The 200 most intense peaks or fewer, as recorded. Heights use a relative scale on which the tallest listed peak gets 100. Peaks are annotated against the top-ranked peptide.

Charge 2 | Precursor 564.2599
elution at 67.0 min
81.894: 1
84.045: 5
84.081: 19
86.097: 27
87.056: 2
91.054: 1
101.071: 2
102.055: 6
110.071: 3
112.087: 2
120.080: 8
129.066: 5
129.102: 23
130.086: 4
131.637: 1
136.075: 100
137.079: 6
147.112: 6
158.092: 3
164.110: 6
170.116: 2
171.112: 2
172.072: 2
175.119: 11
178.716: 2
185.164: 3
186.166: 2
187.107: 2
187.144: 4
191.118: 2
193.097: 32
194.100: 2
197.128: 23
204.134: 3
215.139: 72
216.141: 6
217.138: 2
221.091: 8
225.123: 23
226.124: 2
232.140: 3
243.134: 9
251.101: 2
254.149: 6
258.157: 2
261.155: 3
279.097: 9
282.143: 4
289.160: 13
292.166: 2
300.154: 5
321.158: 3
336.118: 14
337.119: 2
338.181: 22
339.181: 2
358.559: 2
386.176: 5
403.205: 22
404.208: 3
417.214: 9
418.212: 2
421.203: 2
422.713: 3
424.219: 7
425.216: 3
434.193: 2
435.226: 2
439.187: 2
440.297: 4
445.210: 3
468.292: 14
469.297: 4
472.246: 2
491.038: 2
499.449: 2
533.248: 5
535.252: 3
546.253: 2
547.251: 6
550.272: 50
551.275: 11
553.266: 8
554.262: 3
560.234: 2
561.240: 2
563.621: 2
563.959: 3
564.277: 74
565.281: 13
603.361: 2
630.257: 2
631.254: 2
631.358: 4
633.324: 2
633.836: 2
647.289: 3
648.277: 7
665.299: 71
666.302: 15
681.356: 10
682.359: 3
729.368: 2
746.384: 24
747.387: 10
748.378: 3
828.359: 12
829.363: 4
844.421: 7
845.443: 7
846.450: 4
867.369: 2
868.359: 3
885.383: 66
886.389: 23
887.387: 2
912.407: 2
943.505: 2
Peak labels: 84.045 imm. E-H2O; 86.097 imm. L/I; 87.056 imm. N; 102.055 a(1); 112.087 imm. R-NH3; 120.080 imm. F; 136.075 imm. Y; 137.079 imm. Y M+1; 158.092 y(1)-NH3; 171.112 int LG; 172.072 int NG; 175.119 y(1); 193.097 int GY-CO; 194.100 int GY-CO M+1; 215.139 a(2); 216.141 a(2) M+1; 221.091 int GY; 225.123 b(2)-H2O; 226.124 b(2)-H2O M+1; 232.140 y(2); 243.134 b(2); 251.101 int YD-CO; 279.097 int YD; 282.143 b(3)-H2O; 289.160 y(3); 300.154 b(3); 336.118 int GYD; 337.119 int GYD M+1; 386.176 y(4)-NH3; 403.205 y(4); 404.208 y(4) M+1; 434.193 y(8)-H2O++; 445.210 b(4)-H2O; 533.248 y(5)-NH3; 550.272 y(5); 551.275 y(5) M+1; 560.234 b(5)-H2O; 647.289 y(6)-H2O; 648.277 y(6)-NH3; 665.299 y(6); 666.302 y(6) M+1; 828.359 y(7); 829.363 y(7) M+1; 867.369 y(8)-H2O; 868.359 y(8)-NH3; 885.383 y(8); 886.389 y(8) M+1; 887.387 y(8) M+2
Peptide: ELGYDFNGGR 99%
PTMs: none
Theoretical neutral mass: 1126.5043 Da
Precursor error: +0.8 ppm
Intensity explained: 62%
Bonds covered: 8 of 9
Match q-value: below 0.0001
Protein: Metal-dependent carboxypeptidase (BATR1942_08895, A0ABN3ZD92)
Organism: Bacillus atrophaeus
Measured neutral mass: 1126.505 Da

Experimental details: Species sampled: Bacillus atrophaeus ATCC 9372. Experimental condition: strain: ATCC 9372; material: spores; extract: SDS-PAGE single band, trypsin digest. Protein cleavage by trypsin. Analysis was carried out on Q Exactive HF.